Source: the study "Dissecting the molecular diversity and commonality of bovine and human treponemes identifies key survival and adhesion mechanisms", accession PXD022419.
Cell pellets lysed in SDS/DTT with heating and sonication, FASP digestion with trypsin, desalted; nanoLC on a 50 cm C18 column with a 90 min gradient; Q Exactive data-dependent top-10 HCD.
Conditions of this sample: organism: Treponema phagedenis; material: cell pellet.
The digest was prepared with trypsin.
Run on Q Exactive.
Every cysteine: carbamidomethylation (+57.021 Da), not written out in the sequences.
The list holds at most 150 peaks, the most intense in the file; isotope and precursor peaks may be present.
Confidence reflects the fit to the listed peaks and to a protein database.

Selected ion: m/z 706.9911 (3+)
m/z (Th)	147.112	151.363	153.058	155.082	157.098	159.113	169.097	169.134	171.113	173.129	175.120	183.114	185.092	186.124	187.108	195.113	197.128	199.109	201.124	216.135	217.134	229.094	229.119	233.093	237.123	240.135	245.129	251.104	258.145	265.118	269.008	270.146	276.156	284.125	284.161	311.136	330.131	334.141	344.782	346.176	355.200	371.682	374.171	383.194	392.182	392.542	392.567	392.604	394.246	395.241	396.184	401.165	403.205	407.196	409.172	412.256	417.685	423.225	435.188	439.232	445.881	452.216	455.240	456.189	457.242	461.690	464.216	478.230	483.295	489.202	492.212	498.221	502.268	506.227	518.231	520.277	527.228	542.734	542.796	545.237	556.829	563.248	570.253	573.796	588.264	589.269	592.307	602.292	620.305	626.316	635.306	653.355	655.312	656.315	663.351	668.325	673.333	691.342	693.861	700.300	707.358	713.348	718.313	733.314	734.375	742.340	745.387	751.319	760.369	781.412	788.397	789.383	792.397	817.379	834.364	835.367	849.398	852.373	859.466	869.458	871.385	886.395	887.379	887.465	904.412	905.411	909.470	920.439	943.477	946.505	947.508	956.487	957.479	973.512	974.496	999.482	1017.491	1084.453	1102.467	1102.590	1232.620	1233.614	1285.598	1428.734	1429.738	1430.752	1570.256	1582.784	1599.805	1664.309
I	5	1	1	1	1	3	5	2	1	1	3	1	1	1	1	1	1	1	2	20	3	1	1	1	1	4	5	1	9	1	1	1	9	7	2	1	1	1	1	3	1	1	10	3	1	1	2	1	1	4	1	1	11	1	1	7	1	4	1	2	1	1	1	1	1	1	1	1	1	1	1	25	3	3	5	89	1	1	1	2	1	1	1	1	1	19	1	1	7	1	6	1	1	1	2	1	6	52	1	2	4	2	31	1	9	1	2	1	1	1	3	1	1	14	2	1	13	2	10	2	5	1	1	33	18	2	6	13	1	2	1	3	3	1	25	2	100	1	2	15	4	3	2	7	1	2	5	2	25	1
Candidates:
1. EKTNDYTYSLSVEADNNR, firm
Modifications: none; Calculated monoisotopic mass: 2117.9502 Da; Mass error: +0.6 ppm; Intensity explained: 30%; Bonds covered: 13 of 17; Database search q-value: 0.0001
Annotation: 175.120 is y(1), 237.123 is b(4)²⁺, 240.135 is b(2)-H2O, 251.104 is y(4)-NH3²⁺, 258.145 is b(2), 403.205 is y(3), 417.685 is b(7)-H2O²⁺, 518.231 is y(4), 542.734 is b(9)-H2O²⁺, 570.253 is b(5)-H2O, 588.264 is b(5), 589.269 is y(5), 700.300 is y(6)-H2O, 718.313 is y(6), 733.314 is b(6)-H2O, 751.319 is b(6), 817.379 is y(7), 834.364 is b(7)-H2O, 835.367 is b(7)-H2O iso1, 852.373 is b(7), 886.395 is y(8)-H2O, 887.379 is y(8)-NH3, 904.412 is y(8), 905.411 is y(8) iso1, 999.482 is y(9)-H2O, 1017.491 is y(9), 1084.453 is b(9)-H2O, 1102.467 is b(9)
Probably co-isolated: KGPSSYAPVSKPADVDPFEK (3+), giving 147.112 is y(1), 186.124 is b(2), 276.156 is y(2), 423.225 is y(3), 457.242 is b(5), 520.277 is y(4), 620.305 is b(6), 635.306 is y(5), 691.342 is b(7), 734.375 is y(6), 788.397 is b(8), 849.398 is y(7), 887.465 is b(9), 920.439 is y(8), 974.496 is b(10), 1102.590 is b(11), 1232.620 is y(11), 1428.734 is y(13), 1599.805 is b(16)